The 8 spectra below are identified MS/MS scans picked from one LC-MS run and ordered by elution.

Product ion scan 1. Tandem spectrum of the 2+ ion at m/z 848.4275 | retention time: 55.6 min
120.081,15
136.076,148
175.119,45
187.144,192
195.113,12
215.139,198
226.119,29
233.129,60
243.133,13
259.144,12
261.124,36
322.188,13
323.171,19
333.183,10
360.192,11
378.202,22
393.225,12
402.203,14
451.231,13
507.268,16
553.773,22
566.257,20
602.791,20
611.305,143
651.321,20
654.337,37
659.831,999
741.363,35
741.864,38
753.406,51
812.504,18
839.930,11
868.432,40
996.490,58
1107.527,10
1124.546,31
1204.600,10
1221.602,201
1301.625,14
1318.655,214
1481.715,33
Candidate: TIYPPQQDVFNAFR (0.99)
Molecular formula: C79H114N20O22 | Bonds covered: 12 of 13 | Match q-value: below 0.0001 | Source protein: Uracil-DNA glycosylase (ung, Q7N1U8)
Ion assignments: 175.119 = y(1) | 322.188 = y(2) | 393.225 = y(3) | 507.268 = y(4) | 654.337 = y(5) | 753.406 = y(6) | 868.432 = y(7) | 996.490 = y(8) | 1124.546 = y(9) | 1221.602 = y(10) | 611.305 = y(10)++ | 1318.655 = y(11) | 659.831 = y(11)++ | 1481.715 = y(12) | 741.363 = y(12)++ | 215.139 = b(2) | 378.202 = b(3) | 1107.527 = y(9)-NH3 | 553.773 = y(9)-H2O++ | 602.791 = y(10)-NH3++ | 1301.625 = y(11)-NH3 | 651.321 = y(11)-NH3++ | 360.192 = b(3)-H2O | 187.144 = a(2) | 195.113 = internal PP | 226.119 = internal PQ | 233.129 = internal YP-CO | 261.124 = internal YP | 323.171 = internal PPQ | 451.231 = internal PPQQ | 566.257 = internal PPQQD | 120.081 = immonium F | 136.076 = immonium Y | 741.864 = y(12)++ M+1

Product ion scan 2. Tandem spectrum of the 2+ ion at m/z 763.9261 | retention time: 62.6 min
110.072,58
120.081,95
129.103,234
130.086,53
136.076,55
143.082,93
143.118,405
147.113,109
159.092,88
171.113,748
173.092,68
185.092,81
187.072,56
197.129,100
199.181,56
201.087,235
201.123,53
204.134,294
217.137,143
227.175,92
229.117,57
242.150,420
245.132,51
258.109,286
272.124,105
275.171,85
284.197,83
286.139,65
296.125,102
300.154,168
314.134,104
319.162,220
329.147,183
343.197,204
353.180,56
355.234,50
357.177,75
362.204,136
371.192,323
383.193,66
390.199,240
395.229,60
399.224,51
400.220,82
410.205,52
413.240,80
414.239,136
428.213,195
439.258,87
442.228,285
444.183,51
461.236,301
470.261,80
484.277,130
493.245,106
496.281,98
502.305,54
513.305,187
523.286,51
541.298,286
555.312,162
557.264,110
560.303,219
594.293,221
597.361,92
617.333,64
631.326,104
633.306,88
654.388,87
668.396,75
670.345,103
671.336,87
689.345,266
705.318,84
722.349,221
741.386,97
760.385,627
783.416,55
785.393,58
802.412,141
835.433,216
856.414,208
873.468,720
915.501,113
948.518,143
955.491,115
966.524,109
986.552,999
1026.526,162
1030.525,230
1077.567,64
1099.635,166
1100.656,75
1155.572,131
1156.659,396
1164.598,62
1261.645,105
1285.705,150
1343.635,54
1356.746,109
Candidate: VAAEGIILAEVAADGK (0.99)
Molecular formula: C67H115N17O23 | Bonds covered: 14 of 15 | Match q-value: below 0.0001 | Source protein: Elongation factor Ts (tsf, Q7N8P6)
Ion assignments: 147.113 = y(1) | 204.134 = y(2) | 319.162 = y(3) | 390.199 = y(4) | 461.236 = y(5) | 560.303 = y(6) | 689.345 = y(7) | 760.385 = y(8) | 873.468 = y(9) | 986.552 = y(10) | 1099.635 = y(11) | 1156.659 = y(12) | 1285.705 = y(13) | 1356.746 = y(14) | 171.113 = b(2) | 242.150 = b(3) | 371.192 = b(4) | 428.213 = b(5) | 541.298 = b(6) | 654.388 = b(7) | 129.103 = y(1)-H2O | 130.086 = y(1)-NH3 | 671.336 = y(7)-H2O | 353.180 = b(4)-H2O | 410.205 = b(5)-H2O | 523.286 = b(6)-H2O | 143.118 = a(2) | 343.197 = a(4) | 400.220 = a(5) | 513.305 = a(6) | 143.082 = internal AA | 173.092 = internal AE-CO | 187.072 = internal EG | 199.181 = internal II-CO | 201.087 = internal AE | 201.123 = internal EV-CO | 227.175 = internal II | 229.117 = internal EV | 258.109 = internal AEG | 272.124 = internal AAE | 284.197 = internal GII | 300.154 = internal EGI | 329.147 = internal AAEG | 357.177 = internal VAAD | 413.240 = internal EGII | 1100.656 = y(11) M+1
Likely also present: KM(ox)ILDQGIDPSELLQTMSAGK (3+), giving 275.171 = y(3) | 362.204 = y(4) | 493.245 = y(5) | 502.305 = b(4) | 594.293 = y(6) | 617.333 = b(5) | 722.349 = y(7) | 802.412 = b(7) | 835.433 = y(8) | 915.501 = b(8) | 948.518 = y(9) | 1030.525 = b(9) | 1077.567 = y(10) | 1164.598 = y(11) | 1261.645 = y(12) | 1343.635 = b(12)

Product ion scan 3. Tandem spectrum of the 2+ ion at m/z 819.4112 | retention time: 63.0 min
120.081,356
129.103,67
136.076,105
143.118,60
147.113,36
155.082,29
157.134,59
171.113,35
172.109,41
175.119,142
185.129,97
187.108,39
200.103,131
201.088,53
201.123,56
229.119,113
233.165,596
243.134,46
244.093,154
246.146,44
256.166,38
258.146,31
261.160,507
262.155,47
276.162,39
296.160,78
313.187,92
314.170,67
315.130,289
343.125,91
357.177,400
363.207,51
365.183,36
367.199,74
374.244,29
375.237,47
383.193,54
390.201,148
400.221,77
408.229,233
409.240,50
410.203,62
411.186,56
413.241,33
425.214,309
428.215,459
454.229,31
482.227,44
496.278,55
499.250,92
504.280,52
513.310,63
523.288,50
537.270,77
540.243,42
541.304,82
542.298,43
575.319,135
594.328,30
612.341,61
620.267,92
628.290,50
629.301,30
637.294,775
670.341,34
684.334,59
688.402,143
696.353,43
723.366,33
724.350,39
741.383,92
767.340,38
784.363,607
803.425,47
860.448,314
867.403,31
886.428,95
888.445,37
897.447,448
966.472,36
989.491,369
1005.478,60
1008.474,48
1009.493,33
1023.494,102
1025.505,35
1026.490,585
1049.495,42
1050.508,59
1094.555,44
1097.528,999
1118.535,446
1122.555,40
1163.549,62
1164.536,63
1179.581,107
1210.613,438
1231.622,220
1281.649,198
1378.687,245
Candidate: LDQALAELFPDYSR (0.99)
Molecular formula: C74H112N18O24 | Bonds covered: 12 of 13 | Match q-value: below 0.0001 | Source protein: Pseudouridine synthase (rluD, A0A6L9JLH2)
Ion assignments: 175.119 = y(1) | 262.155 = y(2) | 425.214 = y(3) | 540.243 = y(4) | 637.294 = y(5) | 784.363 = y(6) | 897.447 = y(7) | 1026.490 = y(8) | 1097.528 = y(9) | 1210.613 = y(10) | 1281.649 = y(11) | 229.119 = b(2) | 357.177 = b(3) | 428.215 = b(4) | 541.304 = b(5) | 612.341 = b(6) | 741.383 = b(7) | 620.267 = y(5)-NH3 | 767.340 = y(6)-NH3 | 1008.474 = y(8)-H2O | 696.353 = y(12)-H2O++ | 410.203 = b(4)-H2O | 411.186 = b(4)-NH3 | 523.288 = b(5)-H2O | 594.328 = b(6)-H2O | 723.366 = b(7)-H2O | 724.350 = b(7)-NH3 | 201.123 = a(2) | 400.221 = a(4) | 513.310 = a(5) | 157.134 = internal AL-CO | 172.109 = internal QA-CO | 185.129 = internal AL | 200.103 = internal QA | 201.088 = internal AE | 243.134 = internal EL | 244.093 = internal DQ | 256.166 = internal ALA | 296.160 = internal LAE-H2O | 313.187 = internal QAL | 314.170 = internal LAE | 315.130 = internal DQA | 390.201 = internal ELF | 120.081 = immonium F | 136.076 = immonium Y | 542.298 = b(5) M+1 | 1009.493 = y(8)-H2O M+1
Likely also present: FIFLEEGDIAEVTR (2+), giving 261.160 = b(2) | 276.162 = y(2) | 375.237 = y(3) | 408.229 = b(3) | 504.280 = y(4) | 575.319 = y(5) | 688.402 = y(6) | 803.425 = y(7) | 860.448 = y(8) | 989.491 = y(9) | 1118.535 = y(10) | 1231.622 = y(11) | 1378.687 = y(12)

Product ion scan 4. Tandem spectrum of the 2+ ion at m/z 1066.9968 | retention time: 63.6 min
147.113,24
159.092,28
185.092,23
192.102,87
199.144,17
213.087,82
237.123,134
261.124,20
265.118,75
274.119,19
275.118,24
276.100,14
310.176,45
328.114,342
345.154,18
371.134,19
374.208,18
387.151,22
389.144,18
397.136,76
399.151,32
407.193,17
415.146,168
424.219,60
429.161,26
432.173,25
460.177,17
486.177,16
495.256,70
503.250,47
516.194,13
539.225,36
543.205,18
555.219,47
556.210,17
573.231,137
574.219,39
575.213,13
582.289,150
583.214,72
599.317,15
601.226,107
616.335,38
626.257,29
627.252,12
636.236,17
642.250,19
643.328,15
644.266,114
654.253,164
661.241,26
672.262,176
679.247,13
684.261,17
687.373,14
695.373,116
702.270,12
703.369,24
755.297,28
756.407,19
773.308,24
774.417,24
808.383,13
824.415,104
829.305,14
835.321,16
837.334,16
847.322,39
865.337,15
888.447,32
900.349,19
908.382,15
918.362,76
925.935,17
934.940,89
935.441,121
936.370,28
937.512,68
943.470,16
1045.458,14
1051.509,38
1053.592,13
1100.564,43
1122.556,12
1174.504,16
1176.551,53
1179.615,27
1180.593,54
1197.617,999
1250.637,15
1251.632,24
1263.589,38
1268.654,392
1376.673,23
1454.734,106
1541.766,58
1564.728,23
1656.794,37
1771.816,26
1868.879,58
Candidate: YTPDDSWAPYLELSANYK (0.99)
Molecular formula: C99H137N21O32 | Bonds covered: 15 of 17 | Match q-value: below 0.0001 | Source protein: MipA/OmpV family protein (GPY51_02305, A0A6L9JMX4)
Ion assignments: 147.113 = y(1) | 310.176 = y(2) | 424.219 = y(3) | 495.256 = y(4) | 582.289 = y(5) | 695.373 = y(6) | 824.415 = y(7) | 1100.564 = y(9) | 1197.617 = y(10) | 599.317 = y(10)++ | 1268.654 = y(11) | 1454.734 = y(12) | 1541.766 = y(13) | 1656.794 = y(14) | 1771.816 = y(15) | 1868.879 = y(16) | 934.940 = y(16)++ | 265.118 = b(2) | 865.337 = b(7) | 936.370 = b(8) | 407.193 = y(3)-NH3 | 1179.615 = y(10)-H2O | 1180.593 = y(10)-NH3 | 1250.637 = y(11)-H2O | 1251.632 = y(11)-NH3 | 925.935 = y(16)-H2O++ | 574.219 = b(5)-H2O | 661.241 = b(6)-H2O | 847.322 = b(7)-H2O | 918.362 = b(8)-H2O | 237.123 = a(2) | 837.334 = a(7) | 908.382 = a(8) | 185.092 = internal PD-CO | 213.087 = internal PD | 261.124 = internal PY | 274.119 = internal SW | 328.114 = internal PDD | 345.154 = internal SWA | 371.134 = internal DSW-H2O | 374.208 = internal PYL | 389.144 = internal DSW | 415.146 = internal PDDS | 429.161 = internal TPDD | 460.177 = internal DSWA | 503.250 = internal PYLE | 601.226 = internal PDDSW | 616.335 = internal PYLEL | 672.262 = internal PDDSWA | 703.369 = internal PYLELS | 159.092 = immonium W | 575.213 = b(5)-H2O M+1 | 935.441 = y(16)++ M+1

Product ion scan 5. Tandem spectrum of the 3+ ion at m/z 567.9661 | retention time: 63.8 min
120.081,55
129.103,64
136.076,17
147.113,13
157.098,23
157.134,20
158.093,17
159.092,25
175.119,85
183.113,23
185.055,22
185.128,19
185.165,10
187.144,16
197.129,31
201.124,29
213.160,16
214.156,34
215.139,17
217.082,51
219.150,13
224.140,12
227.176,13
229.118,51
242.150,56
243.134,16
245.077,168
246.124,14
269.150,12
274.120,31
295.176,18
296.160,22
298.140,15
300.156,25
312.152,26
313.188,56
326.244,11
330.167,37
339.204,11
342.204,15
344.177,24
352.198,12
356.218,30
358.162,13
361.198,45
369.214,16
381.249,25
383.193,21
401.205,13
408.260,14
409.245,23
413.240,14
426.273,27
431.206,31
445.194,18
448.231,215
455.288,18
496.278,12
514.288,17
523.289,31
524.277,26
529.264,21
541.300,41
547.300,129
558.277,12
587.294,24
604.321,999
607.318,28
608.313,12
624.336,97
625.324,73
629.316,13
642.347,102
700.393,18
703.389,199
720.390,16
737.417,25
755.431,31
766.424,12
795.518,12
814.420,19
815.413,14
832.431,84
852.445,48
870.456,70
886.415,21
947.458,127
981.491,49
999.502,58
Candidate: QLALDTLDEVGVSWR (0.99)
Molecular formula: C75H120N20O25 | Bonds covered: 13 of 14 | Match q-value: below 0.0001 | Source protein: Transcriptional regulator LrhA (lrhA, A0A6L9JNX2)
Ion assignments: 175.119 = y(1) | 361.198 = y(2) | 448.231 = y(3) | 547.300 = y(4) | 604.321 = y(5) | 703.389 = y(6) | 352.198 = y(6)++ | 832.431 = y(7) | 947.458 = y(8) | 242.150 = b(2) | 313.188 = b(3) | 426.273 = b(4) | 541.300 = b(5) | 642.347 = b(6) | 755.431 = b(7) | 870.456 = b(8) | 999.502 = b(9) | 158.093 = y(1)-NH3 | 431.206 = y(3)-NH3 | 587.294 = y(5)-NH3 | 814.420 = y(7)-H2O | 815.413 = y(7)-NH3 | 224.140 = b(2)-H2O | 295.176 = b(3)-H2O | 296.160 = b(3)-NH3 | 408.260 = b(4)-H2O | 409.245 = b(4)-NH3 | 523.289 = b(5)-H2O | 524.277 = b(5)-NH3 | 624.336 = b(6)-H2O | 625.324 = b(6)-NH3 | 737.417 = b(7)-H2O | 852.445 = b(8)-H2O | 981.491 = b(9)-H2O | 214.156 = a(2) | 129.103 = internal VG-CO | 157.098 = internal VG | 157.134 = internal LA-CO | 185.128 = internal LA | 187.144 = internal TL-CO | 197.129 = internal TL-H2O | 201.124 = internal LD-CO | 215.139 = internal TL | 217.082 = internal DT | 229.118 = internal LD | 245.077 = internal DE | 246.124 = internal SW-CO | 274.120 = internal SW | 300.156 = internal ALD | 312.152 = internal LDT-H2O | 330.167 = internal LDT | 358.162 = internal LDE | 401.205 = internal ALDT | 413.240 = internal LALD | 445.194 = internal DTLD | 159.092 = immonium W

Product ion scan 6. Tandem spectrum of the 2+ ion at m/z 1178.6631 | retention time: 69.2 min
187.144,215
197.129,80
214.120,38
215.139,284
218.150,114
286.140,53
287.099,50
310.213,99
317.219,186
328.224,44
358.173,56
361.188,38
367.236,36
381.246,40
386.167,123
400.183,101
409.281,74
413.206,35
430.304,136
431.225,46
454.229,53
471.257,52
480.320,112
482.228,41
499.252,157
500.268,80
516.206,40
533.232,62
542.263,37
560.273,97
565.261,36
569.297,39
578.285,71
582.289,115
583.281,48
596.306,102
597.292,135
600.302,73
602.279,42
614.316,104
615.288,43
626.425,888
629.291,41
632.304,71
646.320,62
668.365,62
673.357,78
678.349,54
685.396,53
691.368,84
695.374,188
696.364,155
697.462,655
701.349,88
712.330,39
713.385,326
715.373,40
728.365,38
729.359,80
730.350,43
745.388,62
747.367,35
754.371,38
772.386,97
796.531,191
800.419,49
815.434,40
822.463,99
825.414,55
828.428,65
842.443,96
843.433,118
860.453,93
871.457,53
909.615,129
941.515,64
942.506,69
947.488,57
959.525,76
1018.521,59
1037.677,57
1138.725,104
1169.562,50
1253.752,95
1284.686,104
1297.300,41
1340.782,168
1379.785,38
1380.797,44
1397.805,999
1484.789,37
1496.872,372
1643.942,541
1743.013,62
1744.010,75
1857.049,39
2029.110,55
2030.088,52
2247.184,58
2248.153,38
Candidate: TIIGDNVFVGSDTQLVAPVIVAK (0.99)
Molecular formula: C107H178N26O33 | Bonds covered: 18 of 22 | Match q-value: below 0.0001 | Source protein: Bifunctional protein GlmU (glmU, Q7NA96)
Ion assignments: 218.150 = y(2) | 317.219 = y(3) | 430.304 = y(4) | 626.425 = y(6) | 697.462 = y(7) | 796.531 = y(8) | 909.615 = y(9) | 1037.677 = y(10) | 1138.725 = y(11) | 1253.752 = y(12) | 1340.782 = y(13) | 1397.805 = y(14) | 1496.872 = y(15) | 1643.942 = y(16) | 1743.013 = y(17) | 1857.049 = y(18) | 2029.110 = y(20) | 215.139 = b(2) | 328.224 = b(3) | 500.268 = b(5) | 614.316 = b(6) | 713.385 = b(7) | 860.453 = b(8) | 959.525 = b(9) | 1379.785 = y(14)-H2O | 197.129 = b(2)-H2O | 310.213 = b(3)-H2O | 367.236 = b(4)-H2O | 596.306 = b(6)-H2O | 597.292 = b(6)-NH3 | 695.374 = b(7)-H2O | 696.364 = b(7)-NH3 | 842.443 = b(8)-H2O | 843.433 = b(8)-NH3 | 941.515 = b(9)-H2O | 187.144 = a(2) | 685.396 = a(7) | 214.120 = internal NV | 286.140 = internal IGD | 287.099 = internal GDN | 361.188 = internal NVF | 381.246 = internal LVAP | 386.167 = internal GDNV | 400.183 = internal IGDN | 409.281 = internal PVIV | 480.320 = internal PVIVA | 942.506 = b(9)-H2O M+1 | 1380.797 = y(14)-H2O M+1 | 1744.010 = y(17) M+1 | 2030.088 = y(20) M+1

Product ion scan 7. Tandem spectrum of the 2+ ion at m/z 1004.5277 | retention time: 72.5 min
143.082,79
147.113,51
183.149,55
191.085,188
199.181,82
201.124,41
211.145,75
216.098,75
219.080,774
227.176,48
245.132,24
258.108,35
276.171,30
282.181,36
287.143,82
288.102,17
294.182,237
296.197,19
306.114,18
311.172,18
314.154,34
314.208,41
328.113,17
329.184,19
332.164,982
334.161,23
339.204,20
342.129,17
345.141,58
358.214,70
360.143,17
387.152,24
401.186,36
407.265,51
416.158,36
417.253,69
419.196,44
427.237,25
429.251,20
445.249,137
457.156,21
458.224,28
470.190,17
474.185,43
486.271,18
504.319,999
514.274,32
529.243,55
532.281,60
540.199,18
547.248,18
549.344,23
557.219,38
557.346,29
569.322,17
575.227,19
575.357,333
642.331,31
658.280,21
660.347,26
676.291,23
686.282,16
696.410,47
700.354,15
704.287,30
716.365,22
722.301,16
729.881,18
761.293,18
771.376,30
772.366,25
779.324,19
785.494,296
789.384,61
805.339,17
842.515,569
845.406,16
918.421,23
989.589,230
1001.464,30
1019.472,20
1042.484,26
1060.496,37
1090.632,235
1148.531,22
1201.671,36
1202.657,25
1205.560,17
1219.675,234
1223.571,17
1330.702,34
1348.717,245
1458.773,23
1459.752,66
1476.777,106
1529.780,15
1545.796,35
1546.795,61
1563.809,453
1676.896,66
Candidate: SMLISQEETFGPIAPLFK (0.99)
Molecular formula: C93H146N20O27S | Bonds covered: 15 of 17 | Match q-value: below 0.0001 | Source protein: Succinate-semialdehyde dehydrogenase (GPY51_03460, A0A6L9JMJ0)
Ion assignments: 147.113 = y(1) | 294.182 = y(2) | 407.265 = y(3) | 504.319 = y(4) | 575.357 = y(5) | 785.494 = y(7) | 842.515 = y(8) | 989.589 = y(9) | 1090.632 = y(10) | 1219.675 = y(11) | 1348.717 = y(12) | 1476.777 = y(13) | 1563.809 = y(14) | 1676.896 = y(15) | 219.080 = b(2) | 332.164 = b(3) | 445.249 = b(4) | 532.281 = b(5) | 789.384 = b(7) | 918.421 = b(8) | 1019.472 = b(9) | 1223.571 = b(11) | 276.171 = y(2)-H2O | 1201.671 = y(11)-H2O | 1202.657 = y(11)-NH3 | 1330.702 = y(12)-H2O | 1458.773 = y(13)-H2O | 1459.752 = y(13)-NH3 | 729.881 = y(13)-H2O++ | 1545.796 = y(14)-H2O | 1546.795 = y(14)-NH3 | 314.154 = b(3)-H2O | 427.237 = b(4)-H2O | 514.274 = b(5)-H2O | 642.331 = b(6)-H2O | 771.376 = b(7)-H2O | 1001.464 = b(9)-H2O | 1148.531 = b(10)-H2O | 1205.560 = b(11)-H2O | 191.085 = a(2) | 417.253 = a(4) | 183.149 = internal PI-CO | 199.181 = internal LI-CO | 201.124 = internal IS | 211.145 = internal PI | 216.098 = internal SQ | 227.176 = internal LI | 245.132 = internal ML | 258.108 = internal QE | 282.181 = internal PIA | 296.197 = internal LIS-H2O | 311.172 = internal ISQ-H2O | 314.208 = internal LIS | 329.184 = internal ISQ | 339.204 = internal GPIA | 342.129 = internal EET-H2O | 345.141 = internal SQE | 358.214 = internal MLI | 360.143 = internal EET | 387.152 = internal QEE | 429.251 = internal APLF | 458.224 = internal ISQE | 474.185 = internal SQEE

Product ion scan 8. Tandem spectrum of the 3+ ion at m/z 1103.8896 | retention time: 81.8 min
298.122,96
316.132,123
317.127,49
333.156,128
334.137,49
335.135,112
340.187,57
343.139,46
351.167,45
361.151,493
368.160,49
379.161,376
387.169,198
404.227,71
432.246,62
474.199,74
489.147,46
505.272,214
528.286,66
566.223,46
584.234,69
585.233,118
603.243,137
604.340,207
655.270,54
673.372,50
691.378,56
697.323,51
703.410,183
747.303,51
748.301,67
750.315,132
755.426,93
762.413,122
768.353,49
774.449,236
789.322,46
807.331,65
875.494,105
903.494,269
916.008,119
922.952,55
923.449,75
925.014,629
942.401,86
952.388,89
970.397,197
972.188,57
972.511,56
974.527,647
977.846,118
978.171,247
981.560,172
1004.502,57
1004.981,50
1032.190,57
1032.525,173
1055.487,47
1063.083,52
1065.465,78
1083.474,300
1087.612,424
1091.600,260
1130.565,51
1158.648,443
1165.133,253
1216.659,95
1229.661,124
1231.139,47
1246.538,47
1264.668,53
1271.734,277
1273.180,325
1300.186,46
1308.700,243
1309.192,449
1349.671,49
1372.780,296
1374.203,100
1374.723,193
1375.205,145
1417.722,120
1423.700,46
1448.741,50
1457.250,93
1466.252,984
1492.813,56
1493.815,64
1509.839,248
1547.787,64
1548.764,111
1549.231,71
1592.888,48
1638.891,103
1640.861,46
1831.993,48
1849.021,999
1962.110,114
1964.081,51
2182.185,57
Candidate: NTYPSMASEFGYIPLEHTLAIAEAVVTTQR (0.99)
Molecular formula: C148H229N37O47S | Bonds covered: 25 of 29 | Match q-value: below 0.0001 | Source protein: Sulfite reductase [NADPH] hemoprotein beta-component (cysI, Q7N8L5)
Ion assignments: 404.227 = y(3) | 505.272 = y(4) | 604.340 = y(5) | 703.410 = y(6) | 774.449 = y(7) | 903.494 = y(8) | 974.527 = y(9) | 1087.612 = y(10) | 1158.648 = y(11) | 1271.734 = y(12) | 1372.780 = y(13) | 1509.839 = y(14) | 755.426 = y(14)++ | 1638.891 = y(15) | 1849.021 = y(17) | 925.014 = y(17)++ | 1962.110 = y(18) | 981.560 = y(18)++ | 1063.083 = y(19)++ | 2182.185 = y(20) | 1091.600 = y(20)++ | 1165.133 = y(21)++ | 1229.661 = y(22)++ | 1273.180 = y(23)++ | 1308.700 = y(24)++ | 1374.203 = y(25)++ | 1417.722 = y(26)++ | 1466.252 = y(27)++ | 977.846 = y(27)+++ | 1547.787 = y(28)++ | 1032.190 = y(28)+++ | 379.161 = b(3) | 1492.813 = y(14)-NH3 | 1831.993 = y(17)-NH3 | 916.008 = y(17)-H2O++ | 1264.668 = y(23)-NH3++ | 1300.186 = y(24)-NH3++ | 1457.250 = y(27)-H2O++ | 361.151 = b(3)-H2O | 748.301 = b(7)-NH3 | 351.167 = a(3) | 298.122 = internal PSM-H2O | 316.132 = internal PSM | 334.137 = internal EFG | 340.187 = internal PLE | 368.160 = internal FGY | 387.169 = internal PSMA | 474.199 = internal PSMAS | 603.243 = internal PSMASE | 691.378 = internal PLEHTL | 978.171 = y(27)+++ M+1 | 1032.525 = y(28)+++ M+1 | 1309.192 = y(24)++ M+1 | 1374.723 = y(25)++ M+1 | 1375.205 = y(25)++ M+2 | 1493.815 = y(14)-NH3 M+1

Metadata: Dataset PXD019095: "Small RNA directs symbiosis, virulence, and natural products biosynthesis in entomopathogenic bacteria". Species sampled: Photorhabdus laumondii. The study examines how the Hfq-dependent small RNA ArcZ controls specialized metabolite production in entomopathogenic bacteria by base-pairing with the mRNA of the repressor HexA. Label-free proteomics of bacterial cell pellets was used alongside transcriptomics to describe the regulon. Cell pellets lysed in deoxycholate buffer, reduced with TCEP, alkylated with chloroacetamide, trypsin digested, desalted on C18 spin columns; nanoLC C18 30 min gradient on Q Exactive Plus, label-free quantification. Proteolysis: trypsin.